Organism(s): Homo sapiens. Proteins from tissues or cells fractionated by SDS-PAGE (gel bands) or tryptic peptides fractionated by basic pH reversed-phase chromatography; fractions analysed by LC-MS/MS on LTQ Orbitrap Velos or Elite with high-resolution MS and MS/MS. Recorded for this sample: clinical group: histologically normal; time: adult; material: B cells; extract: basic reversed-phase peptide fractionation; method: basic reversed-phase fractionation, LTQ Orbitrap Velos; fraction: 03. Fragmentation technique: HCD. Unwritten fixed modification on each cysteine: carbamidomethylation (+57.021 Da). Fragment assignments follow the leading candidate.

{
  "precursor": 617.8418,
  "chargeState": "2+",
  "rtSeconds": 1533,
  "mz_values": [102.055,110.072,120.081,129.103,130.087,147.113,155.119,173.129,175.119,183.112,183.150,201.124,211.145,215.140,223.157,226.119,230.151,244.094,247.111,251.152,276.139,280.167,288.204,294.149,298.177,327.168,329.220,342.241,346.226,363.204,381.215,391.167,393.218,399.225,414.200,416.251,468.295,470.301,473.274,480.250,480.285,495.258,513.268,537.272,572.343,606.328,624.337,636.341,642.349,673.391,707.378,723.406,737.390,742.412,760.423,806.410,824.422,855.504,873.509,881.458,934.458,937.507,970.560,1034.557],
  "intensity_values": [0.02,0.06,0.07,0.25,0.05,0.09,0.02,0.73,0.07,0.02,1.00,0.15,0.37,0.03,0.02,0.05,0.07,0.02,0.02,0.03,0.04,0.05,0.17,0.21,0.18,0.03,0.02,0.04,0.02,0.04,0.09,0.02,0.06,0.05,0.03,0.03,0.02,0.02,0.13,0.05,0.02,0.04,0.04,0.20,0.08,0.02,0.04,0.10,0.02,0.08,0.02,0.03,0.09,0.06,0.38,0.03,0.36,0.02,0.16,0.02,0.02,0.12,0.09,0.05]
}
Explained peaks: 147.113 -> y1 +K, 294.149 -> y2 +M(+15.99), 393.218 -> y3 +V, 480.250 -> y4 +S, 537.272 -> y5 +G, 636.341 -> y6 +V, 737.390 -> y7 +T, 824.422 -> y8 +S, 937.507 -> y9 +L, 1034.557 -> y10 +P, 201.124 -> b2 +SL, 298.177 -> b3 +P, 129.103 -> y1-H2O, 130.087 -> y1-NH3, 230.151 -> y2-CH4SO, 276.139 -> y2-H2O, 329.220 -> y3-CH4SO, 416.251 -> y4-CH4SO, 473.274 -> y5-CH4SO, 572.343 -> y6-CH4SO, 673.391 -> y7-CH4SO, 760.423 -> y8-CH4SO, 806.410 -> y8-H2O, 873.509 -> y9-CH4SO, 970.560 -> y10-CH4SO, 183.112 -> b2-H2O, 280.167 -> b3-H2O, 480.285 -> b5-H2O, 173.129 -> a2, 391.167 -> GSVM(+15.99) internal, 399.225 -> PLST internal
Best candidate: SLPLSTVGSVM(+15.99)K (99%)
Modified residues: oxidation on M11
Calculated mass: 1233.6639 Da
Bond coverage: 10 of 11
Protein match: AP-1 complex subunit beta-1 (AP1B1, Q10567)
Position in protein: 794-805
Species: Homo sapiens
Order not shown by the fragments: S1-L2